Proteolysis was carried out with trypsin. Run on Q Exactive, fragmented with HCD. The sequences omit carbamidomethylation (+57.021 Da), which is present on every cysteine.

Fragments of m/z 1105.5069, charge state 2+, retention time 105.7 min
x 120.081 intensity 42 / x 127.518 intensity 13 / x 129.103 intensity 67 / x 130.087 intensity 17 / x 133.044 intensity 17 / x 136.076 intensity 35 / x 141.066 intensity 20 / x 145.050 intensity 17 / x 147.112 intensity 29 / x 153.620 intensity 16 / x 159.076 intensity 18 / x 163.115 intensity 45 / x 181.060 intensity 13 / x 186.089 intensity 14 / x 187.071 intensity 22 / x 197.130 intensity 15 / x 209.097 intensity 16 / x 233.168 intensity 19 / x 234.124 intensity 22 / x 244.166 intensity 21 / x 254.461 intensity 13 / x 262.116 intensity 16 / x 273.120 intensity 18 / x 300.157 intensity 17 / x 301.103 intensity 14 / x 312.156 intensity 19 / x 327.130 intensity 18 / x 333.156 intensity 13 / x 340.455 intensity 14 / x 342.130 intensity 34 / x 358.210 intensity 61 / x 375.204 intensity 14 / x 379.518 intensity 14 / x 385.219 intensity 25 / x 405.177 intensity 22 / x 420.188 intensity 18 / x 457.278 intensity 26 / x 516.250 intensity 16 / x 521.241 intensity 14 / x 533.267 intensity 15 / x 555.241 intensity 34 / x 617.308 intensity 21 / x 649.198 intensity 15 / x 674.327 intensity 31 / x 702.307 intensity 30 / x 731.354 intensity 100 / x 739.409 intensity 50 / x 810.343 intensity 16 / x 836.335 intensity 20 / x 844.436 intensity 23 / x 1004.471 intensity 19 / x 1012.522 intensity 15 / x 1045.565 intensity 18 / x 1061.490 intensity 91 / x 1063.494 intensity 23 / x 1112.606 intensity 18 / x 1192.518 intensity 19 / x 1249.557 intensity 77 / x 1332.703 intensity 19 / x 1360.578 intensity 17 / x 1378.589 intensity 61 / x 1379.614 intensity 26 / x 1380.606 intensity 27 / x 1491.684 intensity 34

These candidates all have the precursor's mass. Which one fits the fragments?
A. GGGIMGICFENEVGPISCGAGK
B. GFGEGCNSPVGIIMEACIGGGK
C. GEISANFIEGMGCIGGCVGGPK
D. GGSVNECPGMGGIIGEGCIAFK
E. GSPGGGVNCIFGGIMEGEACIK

Pick C, GEISANFIEGMGCIGGCVGGPK.

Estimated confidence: almost certain, 99%
Peak annotations: 120.081 immonium F; 129.103 y1-H2O; 130.087 y1-NH3; 133.044 immonium C(cam); 147.112 y1; 159.076 a2; 186.089 int(AN); 187.071 b2; 244.166 y2; 273.120 int(SAN); 300.157 b3; 333.156 int(ANF); 358.210 y4; 375.204 int(NFI); 420.188 int(SANF); 457.278 y5; 555.241 b6-NH3; 617.308 y6; 674.327 y7; 702.307 b7-NH3; 731.354 y8; 844.436 y9; 1004.471 y10; 1061.490 y11; 1192.518 y12; 1249.557 y13; 1360.578 y14-H2O; 1378.589 y14; 1491.684 y15